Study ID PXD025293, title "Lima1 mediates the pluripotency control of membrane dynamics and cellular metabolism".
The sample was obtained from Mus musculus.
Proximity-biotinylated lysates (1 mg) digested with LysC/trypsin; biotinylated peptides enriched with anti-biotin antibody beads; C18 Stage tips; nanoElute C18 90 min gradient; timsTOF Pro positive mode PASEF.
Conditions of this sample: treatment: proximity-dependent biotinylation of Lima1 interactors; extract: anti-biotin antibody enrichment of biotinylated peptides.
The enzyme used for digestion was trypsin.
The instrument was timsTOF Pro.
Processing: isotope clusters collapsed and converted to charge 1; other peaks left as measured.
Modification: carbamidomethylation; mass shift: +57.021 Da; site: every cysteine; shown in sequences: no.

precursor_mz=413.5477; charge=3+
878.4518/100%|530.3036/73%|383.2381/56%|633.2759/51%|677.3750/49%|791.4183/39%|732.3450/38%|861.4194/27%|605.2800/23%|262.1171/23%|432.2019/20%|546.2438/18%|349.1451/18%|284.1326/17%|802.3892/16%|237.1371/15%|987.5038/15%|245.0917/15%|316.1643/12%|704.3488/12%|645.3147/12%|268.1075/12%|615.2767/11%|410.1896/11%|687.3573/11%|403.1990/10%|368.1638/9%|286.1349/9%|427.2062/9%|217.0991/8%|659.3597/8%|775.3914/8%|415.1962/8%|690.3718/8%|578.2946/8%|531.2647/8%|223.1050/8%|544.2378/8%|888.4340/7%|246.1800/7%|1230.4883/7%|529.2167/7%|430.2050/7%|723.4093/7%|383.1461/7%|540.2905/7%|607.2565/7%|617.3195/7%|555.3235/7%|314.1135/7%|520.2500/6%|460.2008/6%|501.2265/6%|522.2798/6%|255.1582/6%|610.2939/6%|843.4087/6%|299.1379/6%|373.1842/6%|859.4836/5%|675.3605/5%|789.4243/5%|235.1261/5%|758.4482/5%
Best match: FNVSNFFHVK
Certainty: 99%
Elemental formula: C60H83N15O14
Monoisotopic mass: 1237.6244 Da
Mass error: -2.5 ppm
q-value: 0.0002
Residues whose order the peaks leave open: F1-N2, V9-K10
Annotation: 246.1800 (y2); 383.2381 (y3); 530.3036 (y4); 677.3750 (y5); 791.4183 (y6); 878.4518 (y7); 262.1171 (b2); 861.4194 (y7-17); 245.0917 (b2-17); 430.2050 (b4-18); 432.2019 (int FFH); 531.2647 (int FFHV); 546.2438 (int NFFH)